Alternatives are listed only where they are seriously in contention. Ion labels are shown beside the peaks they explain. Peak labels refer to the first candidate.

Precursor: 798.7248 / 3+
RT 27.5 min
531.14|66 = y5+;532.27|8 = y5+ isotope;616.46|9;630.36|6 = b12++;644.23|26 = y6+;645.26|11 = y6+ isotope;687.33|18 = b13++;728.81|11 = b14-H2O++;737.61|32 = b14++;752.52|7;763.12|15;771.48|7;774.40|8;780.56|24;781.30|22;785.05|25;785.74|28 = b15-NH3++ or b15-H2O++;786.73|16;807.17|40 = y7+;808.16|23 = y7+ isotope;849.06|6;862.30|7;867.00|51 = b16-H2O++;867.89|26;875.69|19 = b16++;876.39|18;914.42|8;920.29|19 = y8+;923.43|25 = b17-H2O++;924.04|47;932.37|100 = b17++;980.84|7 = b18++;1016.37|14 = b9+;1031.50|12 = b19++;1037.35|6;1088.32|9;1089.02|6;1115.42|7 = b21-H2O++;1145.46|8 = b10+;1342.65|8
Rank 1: IRNEM[+15.9949]LGGEEGGNTIYIPTGEK, probability 99%
Mods: oxidation on M5 | Calculated mass: 2393.1533 Da | Mass error: -0.3 ppm | Backbone bonds with an ion: 10 of 21 | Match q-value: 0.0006 | Neutral mass: 2393.153 Da | Residues the ladder does not order: I1-E9, G20-K22

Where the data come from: Protease for the digest: trypsin. These are CID spectra acquired on LTQ Orbitrap. Expect fragment mass errors of up to 0.5 m/z.